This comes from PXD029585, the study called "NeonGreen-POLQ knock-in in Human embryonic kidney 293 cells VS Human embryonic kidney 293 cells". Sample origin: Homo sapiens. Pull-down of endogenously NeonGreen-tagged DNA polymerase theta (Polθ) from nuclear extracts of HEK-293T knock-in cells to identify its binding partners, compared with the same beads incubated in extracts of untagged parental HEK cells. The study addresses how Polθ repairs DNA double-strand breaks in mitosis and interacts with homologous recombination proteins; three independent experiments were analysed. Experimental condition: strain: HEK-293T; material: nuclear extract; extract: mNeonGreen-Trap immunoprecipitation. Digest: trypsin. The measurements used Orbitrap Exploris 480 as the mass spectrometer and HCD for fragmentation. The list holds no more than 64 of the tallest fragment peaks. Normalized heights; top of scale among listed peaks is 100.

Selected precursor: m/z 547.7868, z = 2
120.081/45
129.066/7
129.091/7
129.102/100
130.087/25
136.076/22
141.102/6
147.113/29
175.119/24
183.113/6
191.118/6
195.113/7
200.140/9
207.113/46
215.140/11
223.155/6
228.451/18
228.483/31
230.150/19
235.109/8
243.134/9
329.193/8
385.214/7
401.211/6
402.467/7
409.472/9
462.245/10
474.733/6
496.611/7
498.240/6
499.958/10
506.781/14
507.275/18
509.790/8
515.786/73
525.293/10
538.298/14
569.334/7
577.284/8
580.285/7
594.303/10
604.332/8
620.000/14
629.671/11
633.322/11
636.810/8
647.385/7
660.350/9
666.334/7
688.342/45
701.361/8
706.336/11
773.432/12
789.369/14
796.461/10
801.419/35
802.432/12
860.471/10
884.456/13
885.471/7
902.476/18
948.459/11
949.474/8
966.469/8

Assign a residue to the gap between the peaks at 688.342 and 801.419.
The observed gap, 113.077, agrees with the residue mass of leucine or isoleucine (L/I), 113.084.

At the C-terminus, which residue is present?
Lysine (K).

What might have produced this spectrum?
- SFARPELM(ox)K | 0.98

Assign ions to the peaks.
y1 +K	147.113
y5	633.322
y7 +AR	860.471
b2 +SF	235.109
b4 +AR	462.245
b6 +PE	688.342
b7 +L	801.419
b7(2+)	401.211
b8 +M(ox)	948.459
b8(2+)	474.733
y1-H2O	129.102
y1-NH3	130.087
y2-CH4SO	230.150
y7-CH4SO	796.461
b8-CH4SO	884.456
a2	207.113
a6	660.350
a7	773.432
precursor-CH4SO(2+)	515.786
immonium F	120.081

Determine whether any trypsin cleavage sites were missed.
None were missed.

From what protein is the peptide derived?
S1 RNA-binding domain-containing protein 1 (SRBD1, Q8N5C6), residues 475 to 483.